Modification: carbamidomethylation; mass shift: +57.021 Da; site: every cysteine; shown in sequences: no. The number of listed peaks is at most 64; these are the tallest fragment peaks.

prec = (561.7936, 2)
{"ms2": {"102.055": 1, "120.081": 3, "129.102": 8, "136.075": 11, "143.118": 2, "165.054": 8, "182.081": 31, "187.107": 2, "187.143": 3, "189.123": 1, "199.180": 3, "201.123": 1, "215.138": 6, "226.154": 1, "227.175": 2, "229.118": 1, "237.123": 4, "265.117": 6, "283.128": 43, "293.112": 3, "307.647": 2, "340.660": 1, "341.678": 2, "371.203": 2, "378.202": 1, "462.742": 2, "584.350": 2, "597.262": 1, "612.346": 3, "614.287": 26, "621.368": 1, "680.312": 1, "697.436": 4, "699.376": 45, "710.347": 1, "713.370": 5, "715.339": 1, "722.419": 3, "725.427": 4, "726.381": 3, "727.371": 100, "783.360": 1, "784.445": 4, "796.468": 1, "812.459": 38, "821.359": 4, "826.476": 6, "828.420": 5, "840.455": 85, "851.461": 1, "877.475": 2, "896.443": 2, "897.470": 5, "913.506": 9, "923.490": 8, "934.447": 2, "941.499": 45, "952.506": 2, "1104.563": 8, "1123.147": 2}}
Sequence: DVRENIITY (high, 99%)
Molecular formula: C49H79N13O17
Mass error: +0.9 ppm
Intensity explained: 81%
Bond coverage: 5 of 8
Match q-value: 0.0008
Observed mass: 1121.573 Da
Order taken from the database: D1-R3, E4-N5
Interpreted peaks: 102.055 is imm. E, 136.075 is imm. Y, 182.081 is y1, 187.107 is a2, 187.143 is int IT-CO, 199.180 is int II-CO, 215.138 is int IT, 227.175 is int II, 265.117 is y2-H2O, 283.128 is y2, 307.647 is b5^2, 371.203 is b3, 378.202 is y3-H2O, 462.742 is b8-NH3^2, 597.262 is b5-NH3, 614.287 is b5, 699.376 is a6, 710.347 is b6-NH3, 727.371 is b6, 812.459 is a7, 840.455 is b7, 913.506 is a8, 923.490 is b8-H2O, 941.499 is b8

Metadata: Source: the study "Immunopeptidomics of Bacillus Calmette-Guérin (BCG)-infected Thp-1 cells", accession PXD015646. The sample: organism: Homo sapiens infected with Mycobacterium bovis BCG; strain: THP-1; material: macrophage-like cells (PMA-differentiated); treatment: infection with BCG-GFP; extract: HLA class I-bound peptides (W6/32 immunoprecipitation); fraction: pooled odd HPLC fractions. The samples were not digested with a protease. Data acquired on Orbitrap Fusion Lumos.